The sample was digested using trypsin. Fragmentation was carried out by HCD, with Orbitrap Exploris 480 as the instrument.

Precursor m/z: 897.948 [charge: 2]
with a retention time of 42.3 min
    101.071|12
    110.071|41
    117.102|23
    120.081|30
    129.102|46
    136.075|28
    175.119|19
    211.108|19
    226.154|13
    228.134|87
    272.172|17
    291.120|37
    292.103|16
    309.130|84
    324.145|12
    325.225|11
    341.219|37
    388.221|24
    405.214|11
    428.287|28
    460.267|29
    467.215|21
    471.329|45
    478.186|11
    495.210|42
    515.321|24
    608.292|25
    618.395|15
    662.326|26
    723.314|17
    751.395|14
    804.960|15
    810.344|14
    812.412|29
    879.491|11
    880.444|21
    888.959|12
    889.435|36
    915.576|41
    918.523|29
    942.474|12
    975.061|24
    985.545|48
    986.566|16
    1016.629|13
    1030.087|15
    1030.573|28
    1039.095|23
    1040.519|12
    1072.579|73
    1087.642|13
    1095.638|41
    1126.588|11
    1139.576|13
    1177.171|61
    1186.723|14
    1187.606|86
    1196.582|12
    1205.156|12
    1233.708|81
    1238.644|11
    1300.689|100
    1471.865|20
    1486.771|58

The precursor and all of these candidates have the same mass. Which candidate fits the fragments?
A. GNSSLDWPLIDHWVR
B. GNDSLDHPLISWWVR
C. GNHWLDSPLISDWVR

It's C: GNHWLDSPLISDWVR.

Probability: 99%
Matched peaks:
110.071,imm(H)
175.119,y1
291.120,b3-18
292.103,b3-17
309.130,b3
324.145,int HW
460.267,y3
467.215,a4
478.186,b4-17
495.210,b4
608.292,b5
662.326,y5
723.314,b6
812.412,y13^2+
889.435,p-17^2+
985.545,y8
1072.579,y9
1187.606,y10
1300.689,y11
1486.771,y12
Probable second peptide in the scan: VQLYLQLGGLHGLDVATPSLFPVKK/3 at m/z 898.52, with b2 228.134, b3 341.219, y4 471.329, y5 618.395, y11 1186.723